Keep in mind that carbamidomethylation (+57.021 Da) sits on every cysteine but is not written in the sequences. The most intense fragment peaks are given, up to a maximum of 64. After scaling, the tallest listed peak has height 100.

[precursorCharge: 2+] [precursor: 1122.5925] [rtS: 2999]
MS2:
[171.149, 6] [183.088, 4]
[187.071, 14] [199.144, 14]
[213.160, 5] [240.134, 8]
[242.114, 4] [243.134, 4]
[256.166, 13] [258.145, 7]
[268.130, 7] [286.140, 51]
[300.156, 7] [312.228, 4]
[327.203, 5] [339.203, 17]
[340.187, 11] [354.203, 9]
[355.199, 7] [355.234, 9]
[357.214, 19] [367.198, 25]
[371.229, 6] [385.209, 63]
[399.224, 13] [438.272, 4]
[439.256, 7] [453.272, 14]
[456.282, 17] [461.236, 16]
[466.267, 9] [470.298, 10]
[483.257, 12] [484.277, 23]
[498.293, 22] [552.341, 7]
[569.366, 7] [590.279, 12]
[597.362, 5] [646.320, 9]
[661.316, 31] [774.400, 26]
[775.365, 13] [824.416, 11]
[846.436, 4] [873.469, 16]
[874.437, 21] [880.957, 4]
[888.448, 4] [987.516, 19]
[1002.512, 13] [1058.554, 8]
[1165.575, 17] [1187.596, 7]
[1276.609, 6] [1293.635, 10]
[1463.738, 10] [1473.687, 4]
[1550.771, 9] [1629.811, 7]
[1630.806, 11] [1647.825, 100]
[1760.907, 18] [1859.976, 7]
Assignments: -
Proposed sequence: unassigned
Neutral mass: 2243.170 Da

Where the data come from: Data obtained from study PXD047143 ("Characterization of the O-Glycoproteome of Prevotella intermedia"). The sample analysed here came from Prevotella intermedia ATCC 25611 = DSM 20706. Sample details: strain: ATCC 25611. Digestion was done with trypsin. Acquisition details: instrument Orbitrap Fusion Lumos, fragmentation HCD.